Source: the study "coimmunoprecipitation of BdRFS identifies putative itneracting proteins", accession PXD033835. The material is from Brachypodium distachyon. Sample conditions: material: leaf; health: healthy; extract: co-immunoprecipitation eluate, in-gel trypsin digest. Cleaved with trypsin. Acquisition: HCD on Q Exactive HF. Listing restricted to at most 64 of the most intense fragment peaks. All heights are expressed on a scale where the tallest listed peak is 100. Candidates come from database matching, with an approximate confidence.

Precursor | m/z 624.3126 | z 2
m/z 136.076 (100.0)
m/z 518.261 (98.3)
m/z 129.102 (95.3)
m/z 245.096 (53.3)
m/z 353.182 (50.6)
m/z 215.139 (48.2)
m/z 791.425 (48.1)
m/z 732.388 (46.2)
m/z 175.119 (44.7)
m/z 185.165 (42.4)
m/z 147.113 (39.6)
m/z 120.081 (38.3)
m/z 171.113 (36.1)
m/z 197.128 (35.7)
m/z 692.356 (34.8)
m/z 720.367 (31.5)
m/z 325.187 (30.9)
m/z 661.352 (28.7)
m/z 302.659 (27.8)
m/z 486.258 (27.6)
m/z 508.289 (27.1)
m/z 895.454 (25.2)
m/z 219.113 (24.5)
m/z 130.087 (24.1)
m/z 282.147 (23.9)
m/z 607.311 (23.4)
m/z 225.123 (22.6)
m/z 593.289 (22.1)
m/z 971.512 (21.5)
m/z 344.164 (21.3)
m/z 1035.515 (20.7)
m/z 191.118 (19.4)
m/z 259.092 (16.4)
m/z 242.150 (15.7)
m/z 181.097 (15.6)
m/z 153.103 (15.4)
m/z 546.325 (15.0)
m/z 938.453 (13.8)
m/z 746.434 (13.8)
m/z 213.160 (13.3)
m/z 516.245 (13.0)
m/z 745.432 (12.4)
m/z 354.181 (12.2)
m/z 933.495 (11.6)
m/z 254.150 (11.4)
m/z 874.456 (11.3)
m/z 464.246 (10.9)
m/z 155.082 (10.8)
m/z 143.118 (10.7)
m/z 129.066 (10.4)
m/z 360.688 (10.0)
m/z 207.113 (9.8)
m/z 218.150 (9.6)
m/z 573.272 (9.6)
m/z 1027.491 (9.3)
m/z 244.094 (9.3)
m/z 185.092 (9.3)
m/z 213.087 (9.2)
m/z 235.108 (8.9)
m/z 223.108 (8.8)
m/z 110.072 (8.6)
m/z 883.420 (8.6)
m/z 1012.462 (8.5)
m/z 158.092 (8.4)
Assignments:
ion	m/z
y1	147.113
y2	218.150
y5	546.325
y6	661.352
y7	732.388
y8	895.454
b2	225.123
b3	282.147
b4	353.182
b5	516.245
y1-H2O	129.102
y1-NH3	130.087
b2-H2O	207.113
a2	197.128
a3	254.150
a4	325.187
int. IGA	242.150
imm. Y	136.076
Putative peptide: [Gln->pyro-Glu]-QIGAYADAEKAK, low; [Gln->pyro-Glu]-QLGAYADAEKAK, low
I/L variants: identical fragment masses.
Measured neutral mass: 1246.611 Da